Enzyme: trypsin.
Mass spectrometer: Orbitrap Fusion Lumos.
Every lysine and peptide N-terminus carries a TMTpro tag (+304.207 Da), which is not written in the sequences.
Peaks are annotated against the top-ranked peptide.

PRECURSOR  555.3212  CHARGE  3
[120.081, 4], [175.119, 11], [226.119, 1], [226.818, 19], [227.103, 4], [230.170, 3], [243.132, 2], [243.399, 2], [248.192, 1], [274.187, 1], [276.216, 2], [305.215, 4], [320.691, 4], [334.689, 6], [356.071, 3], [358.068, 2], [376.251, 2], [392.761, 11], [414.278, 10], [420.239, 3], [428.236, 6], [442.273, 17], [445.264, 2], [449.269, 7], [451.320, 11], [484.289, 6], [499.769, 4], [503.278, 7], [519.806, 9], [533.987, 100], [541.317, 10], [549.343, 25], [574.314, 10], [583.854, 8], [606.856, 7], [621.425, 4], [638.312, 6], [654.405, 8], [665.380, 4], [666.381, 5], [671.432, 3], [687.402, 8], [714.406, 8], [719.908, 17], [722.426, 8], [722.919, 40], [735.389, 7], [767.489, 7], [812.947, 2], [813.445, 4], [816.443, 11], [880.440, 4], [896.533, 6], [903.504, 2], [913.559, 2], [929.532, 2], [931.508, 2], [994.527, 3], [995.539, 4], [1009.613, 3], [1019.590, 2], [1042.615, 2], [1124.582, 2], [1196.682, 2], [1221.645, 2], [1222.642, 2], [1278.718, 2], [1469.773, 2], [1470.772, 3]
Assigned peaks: y1 +R 175.119; y3 +NR 445.264; y5 +LI 671.432; y6++ +L 392.761; y7 +E 913.559; y9++ +AL 549.343; y10++ +D 606.856; b3 +M(+15.99)DA 638.312; b5 +LE 880.440; y3-NH3 428.236; y4-NH3 541.317; y5-NH3 654.405; y6-NH3 767.489; y7-NH3 896.533; y8-NH3 1009.613; b2-CH4SO 503.278; b3-CH4SO 574.314; b4-CH4SO 687.402; b5-CH4SO 816.443; b6-CH4SO 929.532; b7-CH4SO 1042.615; precursor-CH4SO+++ 533.987; whole tag 305.215
Interpretation: M(+15.99)DALELLINRR
Probability: 0.99
Also possible: nothing close
Modified residues: oxidation on M1; Molecular formula: C65[13C]7H127N19[15N]2O21S; Monoisotopic mass: 1662.9412 Da; Matched intensity: 50%; Backbone bonds with an ion: 8 of 10; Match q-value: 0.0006; Measured neutral mass: 1662.942 Da